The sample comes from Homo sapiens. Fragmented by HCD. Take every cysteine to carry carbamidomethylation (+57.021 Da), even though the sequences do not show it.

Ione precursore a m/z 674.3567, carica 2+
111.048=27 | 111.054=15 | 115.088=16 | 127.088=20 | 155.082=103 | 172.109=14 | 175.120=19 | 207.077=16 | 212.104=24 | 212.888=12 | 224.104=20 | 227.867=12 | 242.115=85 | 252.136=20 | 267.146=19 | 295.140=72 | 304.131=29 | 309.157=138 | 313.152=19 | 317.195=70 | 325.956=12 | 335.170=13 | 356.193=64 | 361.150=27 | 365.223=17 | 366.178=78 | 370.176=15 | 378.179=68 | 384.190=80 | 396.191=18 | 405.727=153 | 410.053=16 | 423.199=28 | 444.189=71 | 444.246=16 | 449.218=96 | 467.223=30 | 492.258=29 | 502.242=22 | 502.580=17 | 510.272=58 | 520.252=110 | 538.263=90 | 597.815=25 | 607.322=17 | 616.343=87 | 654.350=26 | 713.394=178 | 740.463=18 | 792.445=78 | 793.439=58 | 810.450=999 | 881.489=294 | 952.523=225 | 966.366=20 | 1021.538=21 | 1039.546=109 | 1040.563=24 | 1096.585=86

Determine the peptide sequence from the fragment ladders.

Given a precursor m/z of 674.3567 and a charge of 2+, the neutral mass equals 1346.699 Da.

y-ion ladder, read starting at the C-terminus, from H2O plus a proton (19.018):
y1 175.120: +156.102 = R
y3 317.195: +142.075 = a mass that would fit A + A
y ion 616.343: +299.148 = a gap, perhaps L/I + W
y ion 713.394: +97.051 = P
y ion 810.450: +97.056 = P
y ion 881.489: +71.039 = A
y ion 952.523: +71.034 = A
y ion 1039.546: +87.023 = S
y ion 1096.585: +57.039 = G
From the last y ion to the whole peptide (MH+): 251.12 = a gap, perhaps H + N

b series, read from the N-terminus, beginning at a proton (1.007):
b2 155.082: +154.075 = a gap, perhaps G + P
b3 252.136: +97.054 = P
b4 309.157: +57.021 = G
b5 396.191: +87.034 = S
b6 467.223: +71.032 = A
b7 538.263: +71.040 = A

Partial sequence: <154.075>PGSAAPP<299.148><142.075>R.

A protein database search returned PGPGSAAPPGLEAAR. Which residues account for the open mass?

154.075 = PG (calculated 154.074)
299.148 = GLE (calculated 299.148)
142.075 = AA (calculated 142.074)
Peptide mass: 1346.694 Da (calculated).

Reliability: almost certain
Peak assignments:
| m/z | ion |
|---|---|
| 810.450 | y8 |
| 881.489 | y9 |
| 952.523 | y10 |
| 713.394 | y7 |
| 405.727 | y8++ |
| 309.157 | b4 |
| 520.252 | b7-H2O |
| 1039.546 | y11 |
| 155.082 | b2 |
| 449.218 | b6-H2O |
| 538.263 | b7 |
| 616.343 | y6 |
| 1096.585 | y12 |
| 242.115 | internal-PGS |
| 384.190 | internal-PGSAA |
| 792.445 | y8-H2O |
| 317.195 | y3 |
| 378.179 | b5-H2O |
| 510.272 | a7 |
| 467.223 | b6 |
| 212.104 | internal-GPG |
| 1021.538 | y11-H2O |
| 127.088 | a2 |
| 224.104 | internal-PGS-H2O |
| 252.136 | b3 |
| 175.120 | y1 |
| 313.152 | internal-PGSA |
| 396.191 | b5 |